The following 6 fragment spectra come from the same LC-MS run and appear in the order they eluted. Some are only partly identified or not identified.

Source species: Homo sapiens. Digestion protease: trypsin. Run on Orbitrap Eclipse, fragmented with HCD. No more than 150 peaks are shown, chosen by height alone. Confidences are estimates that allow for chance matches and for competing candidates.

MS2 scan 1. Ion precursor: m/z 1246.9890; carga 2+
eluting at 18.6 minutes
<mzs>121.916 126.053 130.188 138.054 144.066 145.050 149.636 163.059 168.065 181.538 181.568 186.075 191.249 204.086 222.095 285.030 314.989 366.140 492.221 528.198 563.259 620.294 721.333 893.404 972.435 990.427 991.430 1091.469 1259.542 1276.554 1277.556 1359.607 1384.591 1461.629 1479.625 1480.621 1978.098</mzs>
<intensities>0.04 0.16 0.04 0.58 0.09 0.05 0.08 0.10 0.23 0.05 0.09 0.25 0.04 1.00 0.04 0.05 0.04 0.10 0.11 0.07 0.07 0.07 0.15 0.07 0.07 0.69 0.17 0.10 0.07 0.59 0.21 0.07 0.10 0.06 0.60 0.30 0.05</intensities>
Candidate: N[Glycan:HexNAc2Hex5]ATPGDTGAGC[Carbamidomethyl]QK
Conf.: highly likely
Labelled peaks:
* 204.086 = HexNAc
* 990.427 = y10
* 1479.625 = Y1
* 1276.554 = Y0
* 138.054 = HexNAc fragment
* 1480.621 = Y1 isotope
* 186.075 = HexNAc-H2O
* 168.065 = HexNAc-2H2O
* 1277.556 = Y0 isotope
* 991.430 = y10 isotope
* 721.333 = y7
* 492.221 = y4
* 366.140 = HexHexNAc
* 1091.469 = y11
* 144.066 = HexNAc fragment
* 528.198 = Hex2HexNAc
* 972.435 = y10-H2O
* 563.259 = y5
* 620.294 = y6

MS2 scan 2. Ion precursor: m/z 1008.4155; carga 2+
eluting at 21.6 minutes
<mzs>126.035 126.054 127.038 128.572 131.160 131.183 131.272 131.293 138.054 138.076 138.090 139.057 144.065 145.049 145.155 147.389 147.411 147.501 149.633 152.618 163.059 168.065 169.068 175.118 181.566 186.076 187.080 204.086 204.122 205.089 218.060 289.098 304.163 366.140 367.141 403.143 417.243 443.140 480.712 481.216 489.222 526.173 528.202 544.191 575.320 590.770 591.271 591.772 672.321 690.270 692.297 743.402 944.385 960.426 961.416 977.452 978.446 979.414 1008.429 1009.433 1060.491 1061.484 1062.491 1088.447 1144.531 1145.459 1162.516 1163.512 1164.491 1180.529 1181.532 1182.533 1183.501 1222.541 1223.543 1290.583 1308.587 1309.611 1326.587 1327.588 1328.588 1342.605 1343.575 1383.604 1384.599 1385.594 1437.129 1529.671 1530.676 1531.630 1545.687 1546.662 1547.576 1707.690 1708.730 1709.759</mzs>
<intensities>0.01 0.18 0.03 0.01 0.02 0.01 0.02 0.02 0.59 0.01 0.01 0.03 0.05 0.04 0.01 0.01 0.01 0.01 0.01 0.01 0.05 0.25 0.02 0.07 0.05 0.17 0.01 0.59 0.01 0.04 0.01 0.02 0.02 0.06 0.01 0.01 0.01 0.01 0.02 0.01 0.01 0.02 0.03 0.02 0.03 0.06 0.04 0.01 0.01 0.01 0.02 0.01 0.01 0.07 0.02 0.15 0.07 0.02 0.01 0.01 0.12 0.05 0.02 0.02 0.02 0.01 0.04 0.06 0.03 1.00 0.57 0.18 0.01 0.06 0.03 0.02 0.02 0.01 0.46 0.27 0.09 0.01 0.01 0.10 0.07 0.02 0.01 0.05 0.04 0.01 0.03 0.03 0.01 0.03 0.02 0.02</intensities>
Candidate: C[Carbamidomethyl]GAN[Glycan:HexNAc2Hex3Fuc1]GTIER
Conf.: highly likely
Labelled peaks:
* 1180.529 = Y1
* 204.086 = HexNAc
* 138.054 = HexNAc fragment
* 1181.532 = Y1 isotope
* 1326.587 = Y1+Fuc
* 1327.588 = Y1+Fuc isotope
* 168.065 = HexNAc-2H2O
* 1182.533 = Y1 2nd isotope
* 186.076 = HexNAc-H2O
* 977.452 = Y0
* 1383.604 = Y2
* 1328.588 = Y1+Fuc 2nd isotope
* 1384.599 = Y2 isotope
* 978.446 = Y0 isotope
* 175.118 = y1
* 366.140 = HexHexNAc
* 590.770 = Y1^2+
* 1529.671 = Y2+Fuc
* 144.065 = HexNAc fragment
* 591.271 = Y1^2+ isotope
* 1530.676 = Y2+Fuc isotope
* 205.089 = HexNAc isotope
* 139.057 = HexNAc fragment isotope
* 1707.690 = Y4
* 528.202 = Hex2HexNAc
* 575.320 = y5
* 1545.687 = Y3
* 1385.594 = Y2 2nd isotope
* 289.098 = b3
* 692.297 = Y2^2+
* 544.191 = b6-NH3
* 304.163 = y2
* 169.068 = HexNAc-2H2O isotope
* 489.222 = Y0^2+
* 417.243 = y3
* 443.140 = b5-NH3
* 218.060 = b2
* 672.321 = y6-NH3
* 591.772 = Y1^2+ 2nd isotope
* 367.141 = HexHexNAc isotope
* 403.143 = b4
* 187.080 = HexNAc-H2O isotope

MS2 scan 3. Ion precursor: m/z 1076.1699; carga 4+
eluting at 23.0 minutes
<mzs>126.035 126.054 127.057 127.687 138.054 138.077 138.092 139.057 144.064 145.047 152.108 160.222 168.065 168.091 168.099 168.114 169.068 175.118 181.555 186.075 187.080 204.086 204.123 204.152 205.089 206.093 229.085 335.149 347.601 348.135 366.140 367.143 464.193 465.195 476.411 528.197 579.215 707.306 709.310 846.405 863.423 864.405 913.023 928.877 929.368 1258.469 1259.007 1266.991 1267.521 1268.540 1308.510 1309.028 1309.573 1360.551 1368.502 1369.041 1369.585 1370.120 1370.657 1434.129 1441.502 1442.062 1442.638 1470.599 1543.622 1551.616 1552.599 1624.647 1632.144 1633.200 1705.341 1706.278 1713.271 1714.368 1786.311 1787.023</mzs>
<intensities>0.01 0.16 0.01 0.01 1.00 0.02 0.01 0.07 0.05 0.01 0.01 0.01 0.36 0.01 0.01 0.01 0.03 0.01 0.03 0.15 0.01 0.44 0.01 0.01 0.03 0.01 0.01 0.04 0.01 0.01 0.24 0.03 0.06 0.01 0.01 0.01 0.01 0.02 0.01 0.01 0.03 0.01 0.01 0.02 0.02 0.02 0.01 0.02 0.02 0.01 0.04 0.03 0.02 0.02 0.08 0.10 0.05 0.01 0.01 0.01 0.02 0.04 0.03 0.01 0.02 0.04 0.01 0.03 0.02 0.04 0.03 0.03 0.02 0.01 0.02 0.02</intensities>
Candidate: no peptide assigned

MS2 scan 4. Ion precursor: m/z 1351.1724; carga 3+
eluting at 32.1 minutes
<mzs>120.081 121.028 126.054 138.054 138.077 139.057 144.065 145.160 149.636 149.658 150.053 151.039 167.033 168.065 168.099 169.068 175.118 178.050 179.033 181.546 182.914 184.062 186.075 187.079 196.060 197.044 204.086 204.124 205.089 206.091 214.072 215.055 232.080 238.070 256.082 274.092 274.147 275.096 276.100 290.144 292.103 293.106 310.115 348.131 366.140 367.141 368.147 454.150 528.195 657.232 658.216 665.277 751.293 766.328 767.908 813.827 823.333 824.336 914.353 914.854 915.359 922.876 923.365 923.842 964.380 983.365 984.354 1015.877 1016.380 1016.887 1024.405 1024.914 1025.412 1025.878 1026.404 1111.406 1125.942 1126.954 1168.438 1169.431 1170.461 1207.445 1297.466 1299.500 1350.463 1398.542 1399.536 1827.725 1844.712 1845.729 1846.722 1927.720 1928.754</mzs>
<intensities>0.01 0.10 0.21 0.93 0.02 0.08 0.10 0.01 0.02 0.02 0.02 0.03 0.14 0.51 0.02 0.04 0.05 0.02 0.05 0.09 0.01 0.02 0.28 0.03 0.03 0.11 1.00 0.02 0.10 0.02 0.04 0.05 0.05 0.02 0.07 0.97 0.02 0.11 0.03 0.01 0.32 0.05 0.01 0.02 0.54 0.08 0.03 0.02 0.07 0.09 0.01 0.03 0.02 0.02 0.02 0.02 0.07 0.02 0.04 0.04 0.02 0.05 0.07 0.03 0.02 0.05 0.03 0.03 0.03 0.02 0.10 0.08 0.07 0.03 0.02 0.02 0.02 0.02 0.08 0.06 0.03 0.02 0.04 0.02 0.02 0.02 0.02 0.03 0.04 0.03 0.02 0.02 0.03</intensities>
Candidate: FAN[Glycan:HexNAc4Hex5NeuAc2]NTEGQC[Carbamidomethyl]GTC[Carbamidomethyl]TNDR picked at isotope +2
Conf.: highly likely
Labelled peaks:
* 204.086 = HexNAc
* 274.092 = NeuAc-H2O
* 138.054 = HexNAc fragment
* 366.140 = HexHexNAc
* 168.065 = HexNAc-2H2O
* 292.103 = NeuAc
* 186.075 = HexNAc-H2O
* 275.096 = NeuAc-H2O isotope
* 1024.405 = Y1^2+
* 205.089 = HexNAc isotope
* 144.065 = HexNAc fragment
* 657.232 = HexHexNAcNeuAc
* 367.141 = HexHexNAc isotope
* 139.057 = HexNAc fragment isotope
* 1168.438 = y10
* 1024.914 = Y1^2+ isotope
* 1025.412 = Y1^2+ 2nd isotope
* 528.195 = Hex2HexNAc
* 823.333 = y7
* 983.365 = y8
* 175.118 = y1
* 293.106 = NeuAc isotope
* 922.876 = Y0^2+
* 1297.466 = y11
* 169.068 = HexNAc-2H2O isotope
* 1844.712 = Y0
* 187.079 = HexNAc-H2O isotope
* 276.100 = NeuAc-H2O 2nd isotope
* 1845.729 = Y0 isotope
* 665.277 = y5
* 368.147 = HexHexNAc 2nd isotope
* 824.336 = y7 isotope
* 1398.542 = y12
* 1125.942 = Y2^2+
* 1846.722 = Y0 2nd isotope
* 813.827 = y14^2+
* 1111.406 = y9
* 1399.536 = y12 isotope
* 766.328 = y6
* 206.091 = HexNAc 2nd isotope
* 290.144 = y2
* 120.081 = immonium F

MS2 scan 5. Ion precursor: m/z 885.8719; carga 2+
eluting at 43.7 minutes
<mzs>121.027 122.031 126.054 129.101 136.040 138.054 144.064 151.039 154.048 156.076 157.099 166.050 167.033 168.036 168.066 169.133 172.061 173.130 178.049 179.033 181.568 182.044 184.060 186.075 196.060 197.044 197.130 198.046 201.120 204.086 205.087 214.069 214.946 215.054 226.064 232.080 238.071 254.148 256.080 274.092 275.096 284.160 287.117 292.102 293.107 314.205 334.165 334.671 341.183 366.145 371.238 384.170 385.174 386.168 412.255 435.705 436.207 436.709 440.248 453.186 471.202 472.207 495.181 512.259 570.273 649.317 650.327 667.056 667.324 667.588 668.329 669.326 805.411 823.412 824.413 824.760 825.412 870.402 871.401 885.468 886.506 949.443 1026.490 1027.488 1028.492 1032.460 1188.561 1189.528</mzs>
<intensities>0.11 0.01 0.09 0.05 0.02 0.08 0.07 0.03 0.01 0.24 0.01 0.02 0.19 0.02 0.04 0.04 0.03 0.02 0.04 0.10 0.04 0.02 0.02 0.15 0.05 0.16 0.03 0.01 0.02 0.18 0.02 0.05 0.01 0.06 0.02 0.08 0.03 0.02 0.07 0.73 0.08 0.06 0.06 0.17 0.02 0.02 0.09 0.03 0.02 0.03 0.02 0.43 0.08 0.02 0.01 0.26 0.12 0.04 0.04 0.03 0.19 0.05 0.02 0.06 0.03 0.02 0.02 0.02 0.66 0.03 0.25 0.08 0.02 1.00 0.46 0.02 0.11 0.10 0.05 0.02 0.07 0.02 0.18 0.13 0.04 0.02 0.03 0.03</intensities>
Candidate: GVPVS[Glycan:O-HexNAc1Hex1NeuAc2]PMH
Conf.: highly likely
Labelled peaks:
* 823.412 = Y0
* 274.092 = NeuAc-H2O
* 667.324 = y6
* 824.413 = Y0 isotope
* 384.170 = y3
* 668.329 = y6 isotope
* 156.076 = y1
* 471.202 = y4
* 1026.490 = Y1
* 204.086 = HexNAc
* 292.102 = NeuAc
* 186.075 = HexNAc-H2O
* 1027.488 = Y1 isotope
* 825.412 = Y0 2nd isotope
* 334.165 = y6^2+
* 275.096 = NeuAc-H2O isotope
* 138.054 = HexNAc fragment
* 385.174 = y3 isotope
* 144.064 = HexNAc fragment
* 287.117 = y2
* 284.160 = int PVS
* 129.101 = a2
* 472.207 = y4 isotope
* 169.133 = int VP-CO
* 168.066 = HexNAc-2H2O
* 1028.492 = Y1 2nd isotope
* 440.248 = b5
* 197.130 = int VP
* 453.186 = y4-H2O
* 366.145 = HexHexNAc
* 570.273 = y5
* 205.087 = HexNAc isotope
* 254.148 = b3
* 649.317 = y6-H2O
* 293.107 = NeuAc isotope
* 157.099 = b2
* 412.255 = a5

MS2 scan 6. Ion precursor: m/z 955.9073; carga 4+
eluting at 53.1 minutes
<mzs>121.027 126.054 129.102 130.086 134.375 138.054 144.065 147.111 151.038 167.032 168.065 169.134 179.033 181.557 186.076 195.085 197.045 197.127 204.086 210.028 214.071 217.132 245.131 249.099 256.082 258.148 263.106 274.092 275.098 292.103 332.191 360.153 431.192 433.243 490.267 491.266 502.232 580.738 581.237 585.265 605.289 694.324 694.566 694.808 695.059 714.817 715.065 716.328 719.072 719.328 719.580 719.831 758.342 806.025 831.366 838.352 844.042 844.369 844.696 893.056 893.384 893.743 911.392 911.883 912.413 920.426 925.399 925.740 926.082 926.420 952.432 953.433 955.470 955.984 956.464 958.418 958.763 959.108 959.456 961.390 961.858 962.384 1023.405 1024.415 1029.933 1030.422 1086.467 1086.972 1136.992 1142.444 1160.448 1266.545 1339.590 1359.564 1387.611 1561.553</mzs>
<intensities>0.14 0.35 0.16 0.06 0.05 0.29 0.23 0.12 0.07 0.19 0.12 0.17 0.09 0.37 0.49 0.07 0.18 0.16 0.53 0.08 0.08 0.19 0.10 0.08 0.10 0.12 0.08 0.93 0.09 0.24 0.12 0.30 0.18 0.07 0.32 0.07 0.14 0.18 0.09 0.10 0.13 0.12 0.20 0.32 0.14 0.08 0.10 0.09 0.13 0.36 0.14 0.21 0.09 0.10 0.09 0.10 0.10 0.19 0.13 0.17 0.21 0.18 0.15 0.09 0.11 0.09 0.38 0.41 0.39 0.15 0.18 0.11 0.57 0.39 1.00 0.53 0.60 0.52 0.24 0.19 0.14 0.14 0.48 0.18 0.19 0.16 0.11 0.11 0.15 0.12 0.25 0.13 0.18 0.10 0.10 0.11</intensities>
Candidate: VPFDAATLHTSTAMAAQHGMDDDGTGQK, carrying O-linked sugar of composition HexNAc1Hex1NeuAc2 (+947.323 Da) at an undetermined site
Conf.: highly likely
Labelled peaks:
* 274.092 = NeuAc-H2O
* 204.086 = HexNAc
* 958.418 = Y0^3+
* 186.076 = HexNAc-H2O
* 1023.405 = y10
* 925.740 = y27^3+ isotope
* 926.082 = y27^3+ 2nd isotope
* 925.399 = y27^3+
* 719.328 = Y0^4+ isotope
* 490.267 = y5
* 360.153 = int PFD
* 138.054 = HexNAc fragment
* 1160.448 = y11
* 292.103 = NeuAc
* 144.065 = HexNAc fragment
* 893.384 = y26^3+ isotope
* 719.831 = Y0^4+ 3rd isotope
* 961.390 = y19^2+
* 844.369 = y25^3+ isotope
* 1029.933 = y20^2+
* 1024.415 = y10 isotope
* 580.738 = y11^2+
* 431.192 = int PFDA
* 169.134 = a2
* 893.056 = y26^3+
* 129.102 = y1-H2O
* 197.127 = b2
* 926.420 = y27^3+ 3rd isotope
* 1136.992 = y22^2+
* 719.580 = Y0^4+ 2nd isotope
* 502.232 = int PFDAA
* 605.289 = y6
* 844.696 = y25^3+ 2nd isotope
* 719.072 = Y0^4+
* 168.065 = HexNAc-2H2O
* 258.148 = y2-NH3
* 1142.444 = y11-H2O
* 332.191 = y3
* 147.111 = y1
* 1086.467 = y21^2+
* 1086.972 = y21^2+ isotope
* 1387.611 = y27^2+
* 1359.564 = y13
* 844.042 = y25^3+
* 275.098 = NeuAc-H2O isotope
* 581.237 = y11^2+ isotope
* 758.342 = y22^3+
* 433.243 = y4
* 491.266 = y5 isotope
* 130.086 = y1-NH3